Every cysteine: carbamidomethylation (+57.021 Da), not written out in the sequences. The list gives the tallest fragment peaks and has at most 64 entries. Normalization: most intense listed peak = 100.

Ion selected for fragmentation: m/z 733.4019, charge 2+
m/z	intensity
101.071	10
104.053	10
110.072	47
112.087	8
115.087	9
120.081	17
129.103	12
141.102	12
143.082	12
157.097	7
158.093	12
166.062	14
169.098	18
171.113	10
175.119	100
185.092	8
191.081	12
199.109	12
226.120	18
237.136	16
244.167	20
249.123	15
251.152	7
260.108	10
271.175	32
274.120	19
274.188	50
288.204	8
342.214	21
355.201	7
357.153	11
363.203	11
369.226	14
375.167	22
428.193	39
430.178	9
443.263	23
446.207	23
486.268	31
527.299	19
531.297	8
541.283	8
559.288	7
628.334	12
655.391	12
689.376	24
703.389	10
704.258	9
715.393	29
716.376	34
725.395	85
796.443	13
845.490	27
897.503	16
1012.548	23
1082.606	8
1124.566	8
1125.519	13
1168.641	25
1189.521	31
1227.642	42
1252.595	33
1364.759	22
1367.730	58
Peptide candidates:
#1 TPVGVDIEKPASPR, 0.99
Mods: none
Formula: C64H108N18O21
Backbone bonds with an ion: 8 of 13
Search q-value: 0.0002
Species: Streptomyces rimosus
Identified fragments: 112.087: R-NH3 immonium, 158.093: y1-NH3, 171.113: a2, 175.119: y1, 199.109: b2, 355.201: b4, 527.299: y5, 655.391: y6, 1012.548: y9, 1168.641: y11, 1364.759: y13

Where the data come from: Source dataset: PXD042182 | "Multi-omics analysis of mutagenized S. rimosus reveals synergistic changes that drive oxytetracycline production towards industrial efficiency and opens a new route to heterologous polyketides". The biological source of the sample is Streptomyces rimosus subsp. rimosus. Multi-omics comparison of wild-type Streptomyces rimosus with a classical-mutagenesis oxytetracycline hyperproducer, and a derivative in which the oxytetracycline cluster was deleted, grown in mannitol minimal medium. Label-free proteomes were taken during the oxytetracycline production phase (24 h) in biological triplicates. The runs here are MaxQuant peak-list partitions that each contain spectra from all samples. Conditions of this sample: material: cells. Digestion protease: trypsin. Instrument | Q Exactive HF. The software merged each recognised isotope cluster into one peak at charge 1.